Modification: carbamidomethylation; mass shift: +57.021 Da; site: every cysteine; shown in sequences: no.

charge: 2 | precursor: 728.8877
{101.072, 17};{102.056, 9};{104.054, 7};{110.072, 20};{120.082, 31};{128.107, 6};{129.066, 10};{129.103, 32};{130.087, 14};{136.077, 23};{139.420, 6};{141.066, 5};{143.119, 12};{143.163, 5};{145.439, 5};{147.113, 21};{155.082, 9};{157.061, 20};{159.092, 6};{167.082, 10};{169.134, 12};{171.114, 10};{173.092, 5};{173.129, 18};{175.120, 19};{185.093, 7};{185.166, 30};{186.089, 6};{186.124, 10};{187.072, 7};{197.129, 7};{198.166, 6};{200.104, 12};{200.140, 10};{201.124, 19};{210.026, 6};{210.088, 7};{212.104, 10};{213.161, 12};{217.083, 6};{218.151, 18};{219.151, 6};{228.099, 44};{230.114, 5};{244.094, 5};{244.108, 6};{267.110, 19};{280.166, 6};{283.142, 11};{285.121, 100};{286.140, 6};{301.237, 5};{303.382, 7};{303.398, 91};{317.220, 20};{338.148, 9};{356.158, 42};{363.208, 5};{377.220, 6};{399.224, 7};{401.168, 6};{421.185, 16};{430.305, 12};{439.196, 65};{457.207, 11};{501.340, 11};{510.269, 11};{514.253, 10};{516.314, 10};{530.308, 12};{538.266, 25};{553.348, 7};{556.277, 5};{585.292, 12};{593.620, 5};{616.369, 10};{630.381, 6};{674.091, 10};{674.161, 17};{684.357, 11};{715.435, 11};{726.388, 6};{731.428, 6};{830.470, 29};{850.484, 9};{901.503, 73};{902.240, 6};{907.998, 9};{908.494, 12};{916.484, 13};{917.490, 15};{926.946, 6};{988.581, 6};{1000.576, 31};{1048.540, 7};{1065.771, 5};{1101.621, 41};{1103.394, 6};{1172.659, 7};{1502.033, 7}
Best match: [+27.9949]-QAGATVADVDALVAK - 90%
Modified residues: formylation on the N-terminus | Explained intensity: 58% | Backbone bonds with an ion: 14 of 14 | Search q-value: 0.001 | Species: Drosophila melanogaster | Observed mass: 1455.761 Da | Order taken from the database: none
Annotated peaks: 101.072 immonium Q, 129.066 a1, 129.103 y1-H2O, 130.087 y1-NH3, 143.119 int. VA-CO, 147.113 y1, 155.082 int. AT-H2O, 157.061 b1, 171.114 int. VA, 173.092 int. AT, 185.166 int. LV-CO, 187.072 int. AD, 200.104 a2, 200.140 y2-H2O, 201.124 y2-NH3, 210.088 b2-H2O, 212.104 int. GAT-H2O, 213.161 int. LV, 218.151 y2, 228.099 b2, 230.114 int. GAT, 267.110 b3-H2O, 285.121 b3, 286.140 int. VAD, 317.220 y3, 338.148 b4-H2O, 356.158 b4, 399.224 int. VDAL, 401.168 int. ADVD, 430.305 y4, 439.196 b5-H2O, 457.207 b5, 501.340 y5, 538.266 b6-H2O, 556.277 b6, 616.369 y6, 715.435 y7, 830.470 y8, 901.503 y9, 1000.576 y10, 1101.621 y11, 1172.659 y12

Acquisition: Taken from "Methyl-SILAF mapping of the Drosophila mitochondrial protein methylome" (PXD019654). The sample is from Drosophila melanogaster. The enzyme used for digestion was trypsin. Fragmentation: HCD.